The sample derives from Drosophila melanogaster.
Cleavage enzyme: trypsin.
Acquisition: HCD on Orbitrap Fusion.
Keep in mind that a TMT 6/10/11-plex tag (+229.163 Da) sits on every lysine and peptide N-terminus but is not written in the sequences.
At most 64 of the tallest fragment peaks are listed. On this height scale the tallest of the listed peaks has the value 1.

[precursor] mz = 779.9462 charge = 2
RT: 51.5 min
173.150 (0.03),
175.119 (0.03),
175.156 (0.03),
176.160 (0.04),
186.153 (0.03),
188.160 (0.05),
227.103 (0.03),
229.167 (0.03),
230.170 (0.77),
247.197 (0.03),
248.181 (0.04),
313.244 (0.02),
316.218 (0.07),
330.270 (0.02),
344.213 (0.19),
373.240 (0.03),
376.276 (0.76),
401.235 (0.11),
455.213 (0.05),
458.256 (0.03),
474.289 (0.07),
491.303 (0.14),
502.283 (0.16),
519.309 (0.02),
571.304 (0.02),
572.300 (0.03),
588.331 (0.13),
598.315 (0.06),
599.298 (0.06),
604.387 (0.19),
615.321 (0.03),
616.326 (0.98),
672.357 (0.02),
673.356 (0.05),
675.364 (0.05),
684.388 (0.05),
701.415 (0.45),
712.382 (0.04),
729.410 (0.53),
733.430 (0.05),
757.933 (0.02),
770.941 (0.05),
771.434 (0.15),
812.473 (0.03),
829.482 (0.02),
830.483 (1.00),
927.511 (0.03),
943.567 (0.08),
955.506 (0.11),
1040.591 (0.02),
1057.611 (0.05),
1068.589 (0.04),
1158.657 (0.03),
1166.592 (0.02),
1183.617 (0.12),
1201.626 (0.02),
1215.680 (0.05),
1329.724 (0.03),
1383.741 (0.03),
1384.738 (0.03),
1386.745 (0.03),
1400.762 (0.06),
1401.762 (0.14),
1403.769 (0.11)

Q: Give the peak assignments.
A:
mz,ion
376.276,y1
491.303,y2
604.387,y3
733.430,y4
830.483,y5
943.567,y6
1057.611,y7
1158.657,y8
1215.680,y9
344.213,b1
401.235,b2
502.283,b3
616.326,b4
729.410,b5
955.506,b7
1068.589,b8
1183.617,b9
812.473,y5-H2O
1040.591,y7-NH3
598.315,b4-H2O
599.298,b4-NH3
712.382,b5-NH3
1166.592,b9-NH3
316.218,a1
373.240,a2
474.289,a3
588.331,a4
701.415,a5
927.511,a7
770.941,precursor-H2O(2+)
771.434,precursor-NH3(2+)
227.103,internal-PE
455.213,internal-PELD
230.170,tag ion

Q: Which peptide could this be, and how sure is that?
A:
#1 NGTNIPELDK: 0.99

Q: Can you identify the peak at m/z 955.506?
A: The m/z 955.506 peak is b7, meaning the first 7 residues (NGTNIPE), charge 1+.